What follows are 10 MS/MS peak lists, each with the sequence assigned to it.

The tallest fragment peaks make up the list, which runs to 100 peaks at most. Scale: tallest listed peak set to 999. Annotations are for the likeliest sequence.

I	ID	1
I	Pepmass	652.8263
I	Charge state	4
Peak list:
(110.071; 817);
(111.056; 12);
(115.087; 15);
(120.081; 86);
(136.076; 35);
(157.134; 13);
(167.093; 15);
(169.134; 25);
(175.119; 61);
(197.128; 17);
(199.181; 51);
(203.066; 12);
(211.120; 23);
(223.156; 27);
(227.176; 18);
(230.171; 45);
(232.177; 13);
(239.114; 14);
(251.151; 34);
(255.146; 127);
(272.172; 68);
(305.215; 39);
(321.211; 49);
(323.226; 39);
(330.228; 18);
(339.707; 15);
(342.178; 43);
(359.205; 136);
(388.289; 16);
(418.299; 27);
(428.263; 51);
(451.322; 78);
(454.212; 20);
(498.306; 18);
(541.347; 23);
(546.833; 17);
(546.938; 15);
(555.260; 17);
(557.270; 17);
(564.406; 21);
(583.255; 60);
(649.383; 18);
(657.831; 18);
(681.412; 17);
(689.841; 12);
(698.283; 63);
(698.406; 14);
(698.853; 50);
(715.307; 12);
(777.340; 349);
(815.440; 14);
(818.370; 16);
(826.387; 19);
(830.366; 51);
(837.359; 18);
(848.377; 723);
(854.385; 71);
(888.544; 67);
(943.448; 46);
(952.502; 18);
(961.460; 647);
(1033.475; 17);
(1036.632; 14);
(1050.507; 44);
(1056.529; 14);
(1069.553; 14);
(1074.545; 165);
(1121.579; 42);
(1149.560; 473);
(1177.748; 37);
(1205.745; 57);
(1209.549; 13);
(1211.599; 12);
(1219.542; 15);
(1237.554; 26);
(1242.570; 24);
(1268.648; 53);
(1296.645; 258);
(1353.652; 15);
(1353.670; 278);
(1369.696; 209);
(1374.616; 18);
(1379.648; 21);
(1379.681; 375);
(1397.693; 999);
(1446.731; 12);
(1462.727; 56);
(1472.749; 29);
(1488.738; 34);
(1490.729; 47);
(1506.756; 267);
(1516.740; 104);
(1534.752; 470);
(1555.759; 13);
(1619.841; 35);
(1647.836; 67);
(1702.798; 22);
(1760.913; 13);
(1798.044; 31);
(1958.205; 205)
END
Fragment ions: {"110.07": "imm. H", "120.08": "imm. F", "169.13": "int(PV-CO)", "175.12": "y1", "197.13": "int(PV)", "199.18": "int(LL-CO)", "203.07": "int(SD)", "211.12": "int(TH-CO)", "223.16": "int(HL-CO)", "227.18": "int(LL)", "239.11": "int(TH)", "251.15": "int(HL)", "255.15": "y2-NH3", "272.17": "y2", "305.22": "whole tag", "342.18": "y3-NH3", "359.21": "y3", "454.21": "b1", "555.26": "a2", "557.27": "y5-H2O", "583.26": "b2", "698.28": "b3", "777.34": "y7", "826.39": "a4", "830.37": "y8-H2O", "837.36": "b4-NH3", "848.38": "y8", "854.39": "b4", "943.45": "y9-H2O", "961.46": "y9", "1033.48": "b6-NH3", "1050.51": "b6", "1056.53": "y10-H2O", "1074.55": "y10", "1211.60": "y11", "1268.65": "a8", "1296.65": "b8", "1369.70": "a9", "1379.68": "b9-H2O", "1397.69": "b9", "1506.76": "a10", "1516.74": "b10-H2O", "1534.75": "b10", "1619.84": "a11", "1647.84": "b11", "1760.91": "b12"}
Hits:
1. [+304.2071]-C[+45.9877]EDRPVVFTHLLASDSESPR (0.90)

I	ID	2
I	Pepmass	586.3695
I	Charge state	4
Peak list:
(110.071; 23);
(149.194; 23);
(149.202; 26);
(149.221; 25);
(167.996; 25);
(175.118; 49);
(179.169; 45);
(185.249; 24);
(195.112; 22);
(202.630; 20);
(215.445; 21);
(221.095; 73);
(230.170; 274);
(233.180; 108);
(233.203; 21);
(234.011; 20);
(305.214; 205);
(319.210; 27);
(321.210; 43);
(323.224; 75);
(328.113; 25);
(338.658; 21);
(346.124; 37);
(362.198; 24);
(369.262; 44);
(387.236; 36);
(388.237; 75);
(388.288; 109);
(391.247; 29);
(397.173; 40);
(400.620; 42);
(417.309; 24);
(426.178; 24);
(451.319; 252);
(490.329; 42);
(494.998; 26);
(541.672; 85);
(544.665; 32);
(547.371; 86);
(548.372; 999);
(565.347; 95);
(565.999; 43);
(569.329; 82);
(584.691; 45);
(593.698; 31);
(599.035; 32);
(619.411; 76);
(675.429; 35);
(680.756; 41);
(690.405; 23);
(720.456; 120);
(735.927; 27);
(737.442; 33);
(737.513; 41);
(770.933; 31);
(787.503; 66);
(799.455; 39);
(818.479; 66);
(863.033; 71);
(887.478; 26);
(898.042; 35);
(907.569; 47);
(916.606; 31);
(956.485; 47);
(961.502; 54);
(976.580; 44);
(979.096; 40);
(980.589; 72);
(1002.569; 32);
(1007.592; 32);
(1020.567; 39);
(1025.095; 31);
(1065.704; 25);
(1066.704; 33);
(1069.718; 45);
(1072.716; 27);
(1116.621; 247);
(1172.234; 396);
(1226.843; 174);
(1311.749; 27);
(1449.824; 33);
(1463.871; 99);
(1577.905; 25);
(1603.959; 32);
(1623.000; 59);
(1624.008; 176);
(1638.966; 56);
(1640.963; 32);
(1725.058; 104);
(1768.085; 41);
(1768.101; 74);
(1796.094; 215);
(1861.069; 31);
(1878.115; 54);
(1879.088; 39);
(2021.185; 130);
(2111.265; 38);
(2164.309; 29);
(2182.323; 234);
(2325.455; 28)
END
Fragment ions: {"305.21": "whole tag", "369.26": "b1^2+", "397.17": "int(PPSD)", "451.32": "y1", "541.67": "b7^3+", "548.37": "y2", "599.04": "b9^3+", "619.41": "y3", "720.46": "y4", "737.51": "b1", "898.04": "b9^2+", "1116.62": "y8", "1226.84": "b3", "1623.00": "b7"}
Hits:
1. [TMTpro]-K[TMTpro]GK[TMTpro]PPSDTAPK[TMTpro] (0.99)
Elemental formula: C81[13C]28H184N18[15N]8O28
Calculated mass: 2341.4476 Da
Precursor mass error: +0.6 ppm
Bond coverage: 6 of 10

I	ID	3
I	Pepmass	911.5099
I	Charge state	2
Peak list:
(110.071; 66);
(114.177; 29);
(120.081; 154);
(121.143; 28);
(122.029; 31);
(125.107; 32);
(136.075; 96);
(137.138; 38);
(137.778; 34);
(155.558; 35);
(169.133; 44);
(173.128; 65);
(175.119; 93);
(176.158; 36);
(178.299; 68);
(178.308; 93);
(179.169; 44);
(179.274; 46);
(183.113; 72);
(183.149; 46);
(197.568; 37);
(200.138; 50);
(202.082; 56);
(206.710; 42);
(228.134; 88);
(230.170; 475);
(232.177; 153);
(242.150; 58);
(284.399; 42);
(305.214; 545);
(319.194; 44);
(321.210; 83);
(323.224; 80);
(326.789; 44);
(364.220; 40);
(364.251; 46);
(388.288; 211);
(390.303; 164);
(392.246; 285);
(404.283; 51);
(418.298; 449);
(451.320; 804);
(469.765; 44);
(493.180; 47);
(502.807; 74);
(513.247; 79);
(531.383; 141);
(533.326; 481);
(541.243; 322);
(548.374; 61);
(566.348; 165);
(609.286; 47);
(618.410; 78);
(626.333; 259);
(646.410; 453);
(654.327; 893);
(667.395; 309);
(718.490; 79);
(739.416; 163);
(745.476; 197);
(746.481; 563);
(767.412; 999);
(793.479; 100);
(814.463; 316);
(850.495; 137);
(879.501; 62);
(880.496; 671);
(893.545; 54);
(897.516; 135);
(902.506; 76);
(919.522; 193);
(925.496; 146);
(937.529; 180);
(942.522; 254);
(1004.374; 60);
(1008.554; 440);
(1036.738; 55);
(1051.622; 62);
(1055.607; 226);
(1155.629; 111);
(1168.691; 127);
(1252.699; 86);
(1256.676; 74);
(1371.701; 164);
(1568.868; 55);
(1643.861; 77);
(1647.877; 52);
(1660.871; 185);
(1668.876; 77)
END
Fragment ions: {"120.08": "imm. F", "242.15": "int(LQ)", "305.21": "whole tag", "364.25": "a1", "392.25": "b1", "451.32": "y1", "513.25": "a2", "541.24": "b2", "566.35": "y2", "626.33": "a3", "654.33": "b3", "667.40": "y3", "739.42": "a4", "767.41": "b4", "814.46": "y4", "880.50": "b5", "902.51": "p-H2O^2+", "925.50": "y5-NH3", "942.52": "y5", "1008.55": "b6", "1055.61": "y6", "1155.63": "b7", "1168.69": "y7", "1256.68": "b8", "1371.70": "b9"}
Hits:
1. [+304.2071]-SC[+45.9877]LLLQFTDK[+304.2071] (0.90)

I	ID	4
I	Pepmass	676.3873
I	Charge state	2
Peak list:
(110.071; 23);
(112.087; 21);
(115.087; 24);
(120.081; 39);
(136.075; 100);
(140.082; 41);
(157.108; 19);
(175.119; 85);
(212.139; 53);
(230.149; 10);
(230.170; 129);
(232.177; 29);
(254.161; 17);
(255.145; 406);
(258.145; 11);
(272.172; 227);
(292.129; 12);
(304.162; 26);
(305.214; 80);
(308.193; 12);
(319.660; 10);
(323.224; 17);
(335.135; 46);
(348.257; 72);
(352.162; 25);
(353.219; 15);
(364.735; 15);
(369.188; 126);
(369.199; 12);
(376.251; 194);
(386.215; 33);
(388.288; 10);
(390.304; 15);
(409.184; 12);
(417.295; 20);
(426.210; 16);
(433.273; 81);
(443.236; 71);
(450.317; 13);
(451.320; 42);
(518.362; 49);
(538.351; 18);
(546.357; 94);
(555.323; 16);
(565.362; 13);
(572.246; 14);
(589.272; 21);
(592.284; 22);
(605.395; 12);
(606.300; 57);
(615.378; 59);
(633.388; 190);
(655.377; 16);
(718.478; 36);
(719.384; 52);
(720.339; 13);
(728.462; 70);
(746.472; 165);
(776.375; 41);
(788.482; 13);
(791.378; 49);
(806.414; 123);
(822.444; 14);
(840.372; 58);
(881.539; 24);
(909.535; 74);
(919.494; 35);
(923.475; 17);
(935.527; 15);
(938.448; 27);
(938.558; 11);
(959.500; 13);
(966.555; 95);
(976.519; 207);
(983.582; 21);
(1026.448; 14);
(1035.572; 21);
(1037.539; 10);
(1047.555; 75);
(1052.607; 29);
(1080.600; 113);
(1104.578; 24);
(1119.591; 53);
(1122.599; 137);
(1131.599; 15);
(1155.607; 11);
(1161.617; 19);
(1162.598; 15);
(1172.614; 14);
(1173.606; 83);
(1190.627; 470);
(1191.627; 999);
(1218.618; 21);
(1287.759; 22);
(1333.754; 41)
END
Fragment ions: {"112.09": "imm. R-NH3", "136.08": "imm. Y", "157.11": "y1-H2O", "175.12": "y1", "254.16": "y2-H2O", "255.15": "y2-NH3", "258.15": "int(GLS)", "272.17": "y2", "305.21": "whole tag", "335.14": "int(YGN)", "348.26": "a1", "369.19": "y3-NH3", "376.25": "b1", "386.22": "y3", "426.21": "y4-NH3", "433.27": "b2", "443.24": "y4", "518.36": "a3", "546.36": "b3", "589.27": "y5-NH3", "605.40": "a4", "606.30": "y5", "615.38": "b4-H2O", "633.39": "b4", "718.48": "a5", "719.38": "y6", "728.46": "b5-H2O", "746.47": "b5", "806.41": "y7", "881.54": "a6", "909.54": "b6", "919.49": "y8", "938.56": "a7", "959.50": "y9-NH3", "966.56": "b7", "976.52": "y9", "1052.61": "a8", "1080.60": "b8"}
Hits:
1. [TMTpro]-AGLSLYGNPR (0.99)
Elemental formula: C54[13C]7H99N15[15N]2O17
Calculated mass: 1350.7580 Da
Precursor mass error: +1.5 ppm
Bond coverage: 9 of 9

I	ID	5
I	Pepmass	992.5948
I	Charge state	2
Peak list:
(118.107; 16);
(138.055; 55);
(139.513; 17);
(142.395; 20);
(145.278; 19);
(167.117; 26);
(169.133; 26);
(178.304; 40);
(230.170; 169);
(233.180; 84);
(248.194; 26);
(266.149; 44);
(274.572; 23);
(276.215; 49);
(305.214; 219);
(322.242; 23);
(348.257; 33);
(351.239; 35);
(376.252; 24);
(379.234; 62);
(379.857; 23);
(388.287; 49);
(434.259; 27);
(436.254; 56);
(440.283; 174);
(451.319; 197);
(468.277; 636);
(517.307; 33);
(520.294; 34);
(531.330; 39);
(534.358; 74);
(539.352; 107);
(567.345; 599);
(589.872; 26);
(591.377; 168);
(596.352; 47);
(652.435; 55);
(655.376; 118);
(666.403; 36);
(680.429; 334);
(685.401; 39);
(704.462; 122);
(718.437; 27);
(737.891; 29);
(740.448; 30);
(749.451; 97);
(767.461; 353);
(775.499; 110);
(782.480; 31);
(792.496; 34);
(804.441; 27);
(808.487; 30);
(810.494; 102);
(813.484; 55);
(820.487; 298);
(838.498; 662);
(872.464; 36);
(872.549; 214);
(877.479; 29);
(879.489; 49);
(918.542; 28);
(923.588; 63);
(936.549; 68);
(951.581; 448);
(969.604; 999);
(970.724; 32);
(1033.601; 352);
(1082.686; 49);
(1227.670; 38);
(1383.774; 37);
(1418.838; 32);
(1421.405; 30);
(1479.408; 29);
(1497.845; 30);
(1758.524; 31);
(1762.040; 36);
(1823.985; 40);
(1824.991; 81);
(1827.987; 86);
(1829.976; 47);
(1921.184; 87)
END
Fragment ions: {"266.15": "int(PPA)", "305.21": "whole tag", "379.23": "int(AIPP)", "436.25": "int(PPALG)", "440.28": "a1", "451.32": "y1", "468.28": "b1", "517.31": "y7^2+", "534.36": "y2-CH4SO", "539.35": "a2", "567.35": "b2", "591.38": "y3-CH4SO", "652.44": "a3", "655.38": "y3", "680.43": "b3", "704.46": "y4-CH4SO", "749.45": "b4-H2O", "767.46": "b4", "775.50": "y5-CH4SO", "820.49": "b5-H2O", "838.50": "b5", "872.55": "y6-CH4SO", "923.59": "a6", "936.55": "y6", "951.58": "b6", "969.60": "y7-CH4SO", "1033.60": "y7", "1082.69": "y8-CH4SO"}
Hits:
1. [TMTpro]-YVISAIPPALGM[Oxidation]K[TMTpro] (0.99)
Elemental formula: C80[13C]14H156N16[15N]4O23S
Calculated mass: 1983.1724 Da
Precursor mass error: +1.3 ppm
Bond coverage: 9 of 12

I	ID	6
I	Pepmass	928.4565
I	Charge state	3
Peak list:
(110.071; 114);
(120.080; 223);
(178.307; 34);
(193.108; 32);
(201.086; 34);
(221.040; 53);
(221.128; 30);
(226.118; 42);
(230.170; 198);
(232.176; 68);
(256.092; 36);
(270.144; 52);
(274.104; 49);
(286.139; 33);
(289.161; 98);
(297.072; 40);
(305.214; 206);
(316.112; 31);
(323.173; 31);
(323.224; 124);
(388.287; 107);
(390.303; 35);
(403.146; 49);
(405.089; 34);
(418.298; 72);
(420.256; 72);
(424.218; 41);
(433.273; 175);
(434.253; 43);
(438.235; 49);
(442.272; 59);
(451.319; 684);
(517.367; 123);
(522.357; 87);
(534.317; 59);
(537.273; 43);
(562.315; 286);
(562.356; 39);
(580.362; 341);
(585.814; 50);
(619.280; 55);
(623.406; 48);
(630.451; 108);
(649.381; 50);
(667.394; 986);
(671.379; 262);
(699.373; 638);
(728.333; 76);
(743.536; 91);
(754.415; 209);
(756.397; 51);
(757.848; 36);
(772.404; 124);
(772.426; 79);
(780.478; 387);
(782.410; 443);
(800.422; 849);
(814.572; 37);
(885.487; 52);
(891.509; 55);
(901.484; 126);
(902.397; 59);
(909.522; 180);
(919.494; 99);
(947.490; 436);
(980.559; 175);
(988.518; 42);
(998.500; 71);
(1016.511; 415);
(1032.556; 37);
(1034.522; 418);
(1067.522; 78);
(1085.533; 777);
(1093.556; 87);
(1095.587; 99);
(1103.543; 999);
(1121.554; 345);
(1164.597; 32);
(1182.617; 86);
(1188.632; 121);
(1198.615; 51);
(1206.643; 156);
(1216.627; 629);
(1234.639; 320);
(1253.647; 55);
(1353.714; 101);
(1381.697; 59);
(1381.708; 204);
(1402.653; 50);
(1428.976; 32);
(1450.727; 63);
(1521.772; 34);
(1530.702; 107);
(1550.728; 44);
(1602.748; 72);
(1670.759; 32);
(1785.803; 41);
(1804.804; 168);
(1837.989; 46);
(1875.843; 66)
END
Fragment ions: {"110.07": "imm. H", "120.08": "imm. F", "201.09": "int(AE)", "221.04": "int(C[+45.9877]A)", "256.09": "int(ASD-H2O)", "274.10": "int(ASD)", "297.07": "int(FC[+45.9877])", "305.21": "whole tag", "316.11": "int(DAE)", "403.15": "int(SDAE)", "433.27": "b1", "451.32": "y1", "534.32": "a2", "562.32": "b2", "562.36": "y2-H2O", "580.36": "y2", "649.38": "y3-H2O", "667.39": "y3", "671.38": "a3", "699.37": "b3", "772.43": "a4", "780.48": "y4", "782.41": "b4-H2O", "800.42": "b4", "891.51": "y5-H2O", "902.40": "b13^2+", "909.52": "y5", "919.49": "a5", "947.49": "b5", "980.56": "y6", "1016.51": "b6-H2O", "1034.52": "b6", "1093.56": "a7", "1095.59": "y7", "1103.54": "b7-H2O", "1121.55": "b7", "1164.60": "y8-H2O", "1182.62": "y8", "1206.64": "a8", "1216.63": "b8-H2O", "1234.64": "b8", "1253.65": "y9", "1353.71": "a9", "1381.71": "b9", "1402.65": "y10", "1530.70": "b10", "1670.76": "b12-H2O", "1785.80": "b13-H2O"}
Hits:
1. [+304.2071]-QEHTFSSLFC[+45.9877]ASDAEISEK[+304.2071] (0.90)

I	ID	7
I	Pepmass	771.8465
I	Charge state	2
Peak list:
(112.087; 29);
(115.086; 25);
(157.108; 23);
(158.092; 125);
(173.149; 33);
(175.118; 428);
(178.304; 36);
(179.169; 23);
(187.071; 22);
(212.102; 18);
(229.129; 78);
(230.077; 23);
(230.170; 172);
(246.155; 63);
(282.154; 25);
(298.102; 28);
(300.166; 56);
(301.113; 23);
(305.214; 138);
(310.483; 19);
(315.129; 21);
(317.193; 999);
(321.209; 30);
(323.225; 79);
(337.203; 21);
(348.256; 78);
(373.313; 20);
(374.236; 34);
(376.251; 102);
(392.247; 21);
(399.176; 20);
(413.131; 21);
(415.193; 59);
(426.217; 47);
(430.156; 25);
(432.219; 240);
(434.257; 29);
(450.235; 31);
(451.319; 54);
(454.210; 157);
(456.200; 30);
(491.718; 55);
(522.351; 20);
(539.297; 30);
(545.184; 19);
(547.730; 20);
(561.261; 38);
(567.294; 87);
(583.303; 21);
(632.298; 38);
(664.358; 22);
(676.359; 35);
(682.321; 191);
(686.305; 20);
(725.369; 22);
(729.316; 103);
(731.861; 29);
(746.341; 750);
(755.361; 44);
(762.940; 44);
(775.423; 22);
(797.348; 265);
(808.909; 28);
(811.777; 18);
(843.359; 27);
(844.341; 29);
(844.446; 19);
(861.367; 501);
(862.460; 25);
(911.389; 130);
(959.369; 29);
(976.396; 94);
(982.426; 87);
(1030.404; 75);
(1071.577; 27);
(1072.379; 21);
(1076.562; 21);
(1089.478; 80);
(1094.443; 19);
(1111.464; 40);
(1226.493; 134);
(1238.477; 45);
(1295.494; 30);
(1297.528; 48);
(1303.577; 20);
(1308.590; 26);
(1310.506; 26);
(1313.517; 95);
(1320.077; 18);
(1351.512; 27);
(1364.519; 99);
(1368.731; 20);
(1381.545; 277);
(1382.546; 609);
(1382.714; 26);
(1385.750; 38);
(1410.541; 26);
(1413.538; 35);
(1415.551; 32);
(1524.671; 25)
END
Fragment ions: {"112.09": "imm. R-NH3", "157.11": "y1-H2O", "158.09": "y1-NH3", "175.12": "y1", "187.07": "int(DA)", "229.13": "y2-NH3", "230.08": "int(DN)", "246.16": "y2", "300.17": "y3-NH3", "301.11": "int(DNA)", "305.21": "whole tag", "315.13": "int(NAE)", "317.19": "y3", "415.19": "y4-NH3", "426.22": "a1", "430.16": "int(DNAE)", "432.22": "y4", "454.21": "b1", "539.30": "a2", "561.26": "y5", "567.29": "b2", "632.30": "y6", "682.32": "b3", "729.32": "y7-NH3", "746.34": "y7", "797.35": "b4", "843.36": "y8-H2O", "844.34": "y8-NH3", "861.37": "y8", "911.39": "b5", "959.37": "y9-NH3", "976.40": "y9", "982.43": "b6", "1089.48": "y10", "1094.44": "b7-NH3", "1111.46": "b7", "1226.49": "b8", "1297.53": "b9"}
Hits:
1. [+304.2071]-C[+45.9877]LDDNAEDAAR (0.90)

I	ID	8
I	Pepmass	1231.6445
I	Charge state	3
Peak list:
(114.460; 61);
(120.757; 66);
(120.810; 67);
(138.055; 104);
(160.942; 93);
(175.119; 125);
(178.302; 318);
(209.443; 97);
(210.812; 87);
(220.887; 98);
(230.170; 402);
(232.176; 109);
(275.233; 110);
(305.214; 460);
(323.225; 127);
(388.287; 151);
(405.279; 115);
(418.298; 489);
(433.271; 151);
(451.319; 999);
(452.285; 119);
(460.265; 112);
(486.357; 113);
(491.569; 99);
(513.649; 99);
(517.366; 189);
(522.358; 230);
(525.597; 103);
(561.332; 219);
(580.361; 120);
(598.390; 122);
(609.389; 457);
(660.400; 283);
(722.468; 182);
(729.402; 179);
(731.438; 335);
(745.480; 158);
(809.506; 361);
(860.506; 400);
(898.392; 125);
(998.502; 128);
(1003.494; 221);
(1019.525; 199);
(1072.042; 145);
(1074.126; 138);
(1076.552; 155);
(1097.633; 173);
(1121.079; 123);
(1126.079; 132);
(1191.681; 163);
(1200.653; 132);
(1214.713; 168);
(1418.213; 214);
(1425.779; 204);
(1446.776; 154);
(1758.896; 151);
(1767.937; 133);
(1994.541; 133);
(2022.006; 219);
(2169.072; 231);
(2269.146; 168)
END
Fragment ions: {"305.21": "whole tag", "418.30": "b1", "451.32": "y1", "517.37": "b2", "522.36": "y2", "609.39": "y3", "722.47": "y4", "745.48": "b4", "809.51": "y5", "860.51": "b5", "1425.78": "y11", "2022.01": "b15", "2169.07": "b16"}
Hits:
1. [TMTpro]-LVIDDVRPEDEGDYTFVPDGYALSLSAK[TMTpro] (0.90)
Elemental formula: C154[13C]14H260N34[15N]4O54
Calculated mass: 3691.9118 Da
Precursor mass error: -0.0 ppm
Bond coverage: 12 of 27

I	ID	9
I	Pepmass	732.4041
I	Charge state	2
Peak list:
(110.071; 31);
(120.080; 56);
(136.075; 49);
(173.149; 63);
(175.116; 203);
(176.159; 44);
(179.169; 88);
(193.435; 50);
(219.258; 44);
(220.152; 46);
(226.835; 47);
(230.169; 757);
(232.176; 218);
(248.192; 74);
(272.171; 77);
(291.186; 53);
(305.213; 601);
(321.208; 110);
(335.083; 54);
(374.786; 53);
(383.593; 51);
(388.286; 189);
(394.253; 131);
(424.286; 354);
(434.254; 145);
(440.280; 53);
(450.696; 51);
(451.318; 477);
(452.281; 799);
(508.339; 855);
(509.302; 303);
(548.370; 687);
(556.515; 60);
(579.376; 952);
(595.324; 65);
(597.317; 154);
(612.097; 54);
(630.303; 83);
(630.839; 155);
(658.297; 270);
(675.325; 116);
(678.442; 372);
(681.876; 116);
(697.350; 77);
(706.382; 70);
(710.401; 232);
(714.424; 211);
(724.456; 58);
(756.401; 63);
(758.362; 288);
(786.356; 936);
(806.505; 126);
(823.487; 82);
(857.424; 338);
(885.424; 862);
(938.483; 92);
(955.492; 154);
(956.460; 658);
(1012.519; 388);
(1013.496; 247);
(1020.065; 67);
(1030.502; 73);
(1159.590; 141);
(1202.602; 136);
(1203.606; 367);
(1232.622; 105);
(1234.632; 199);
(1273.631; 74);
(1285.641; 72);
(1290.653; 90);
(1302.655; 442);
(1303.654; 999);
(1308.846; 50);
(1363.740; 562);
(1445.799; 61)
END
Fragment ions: {"120.08": "imm. F", "305.21": "whole tag", "335.08": "int(GC[+45.9877]Q)", "424.29": "a1", "451.32": "y1", "452.28": "b1", "508.34": "y2", "509.30": "b2", "579.38": "y3", "630.30": "a3", "658.30": "b3", "678.44": "y4", "758.36": "a4", "786.36": "b4", "806.51": "y5", "857.42": "a5", "885.42": "b5", "955.49": "y6", "956.46": "b6", "1012.52": "y7"}
Hits:
1. [+304.2071]-FGC[+45.9877]QVAGK[+304.2071] (0.90)

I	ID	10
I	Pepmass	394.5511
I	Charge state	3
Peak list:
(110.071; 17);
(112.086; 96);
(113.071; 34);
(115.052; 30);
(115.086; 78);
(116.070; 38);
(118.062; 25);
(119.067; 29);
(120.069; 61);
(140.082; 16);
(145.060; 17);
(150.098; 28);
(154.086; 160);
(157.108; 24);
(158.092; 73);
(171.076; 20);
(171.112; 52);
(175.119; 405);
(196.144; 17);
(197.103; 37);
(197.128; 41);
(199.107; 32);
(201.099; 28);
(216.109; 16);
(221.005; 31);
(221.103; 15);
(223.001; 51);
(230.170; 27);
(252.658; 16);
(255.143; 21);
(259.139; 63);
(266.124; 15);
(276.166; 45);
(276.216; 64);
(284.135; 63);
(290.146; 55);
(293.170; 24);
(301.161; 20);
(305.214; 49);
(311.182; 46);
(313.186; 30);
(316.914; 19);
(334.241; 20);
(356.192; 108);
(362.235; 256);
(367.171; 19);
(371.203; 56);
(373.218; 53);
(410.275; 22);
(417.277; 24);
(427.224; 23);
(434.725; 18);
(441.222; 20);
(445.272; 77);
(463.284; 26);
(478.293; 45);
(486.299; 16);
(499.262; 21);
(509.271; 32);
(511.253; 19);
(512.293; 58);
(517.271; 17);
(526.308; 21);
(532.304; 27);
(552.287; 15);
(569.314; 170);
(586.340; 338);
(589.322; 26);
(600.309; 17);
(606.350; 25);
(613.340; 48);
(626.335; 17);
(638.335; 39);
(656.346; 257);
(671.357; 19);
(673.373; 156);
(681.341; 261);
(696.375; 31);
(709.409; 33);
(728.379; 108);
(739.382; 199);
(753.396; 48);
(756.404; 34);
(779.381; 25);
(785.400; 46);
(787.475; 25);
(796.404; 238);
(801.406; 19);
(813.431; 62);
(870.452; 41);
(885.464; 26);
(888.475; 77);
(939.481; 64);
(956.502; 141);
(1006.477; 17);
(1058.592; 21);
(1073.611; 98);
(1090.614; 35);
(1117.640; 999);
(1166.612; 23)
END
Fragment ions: {"112.09": "imm. R-NH3", "157.11": "y1-H2O", "158.09": "y1-NH3", "175.12": "y1", "259.14": "y2-NH3", "276.17": "y2", "301.16": "int(SGR)", "305.21": "whole tag", "311.18": "int(GRP)", "334.24": "a1", "356.19": "y3-NH3", "362.24": "b1", "373.22": "y3", "445.27": "b2-CH4SO", "509.27": "b2", "512.29": "y4-NH3", "532.30": "b3-CH4SO", "569.31": "y5-NH3", "586.34": "y5", "589.32": "b4-CH4SO", "656.35": "y6-NH3", "673.37": "y6", "756.40": "y7-CH4SO"}
Hits:
1. [TMTpro]-GM[Oxidation]SGRPTR (0.99)
Elemental formula: C41[13C]7H85N15[15N]2O15S
Calculated mass: 1180.6307 Da
Precursor mass error: +0.6 ppm
Bond coverage: 6 of 7

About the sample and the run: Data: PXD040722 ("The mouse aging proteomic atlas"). The material is from Mus musculus. Cleaved with trypsin. Spectra were acquired on Orbitrap Fusion Lumos.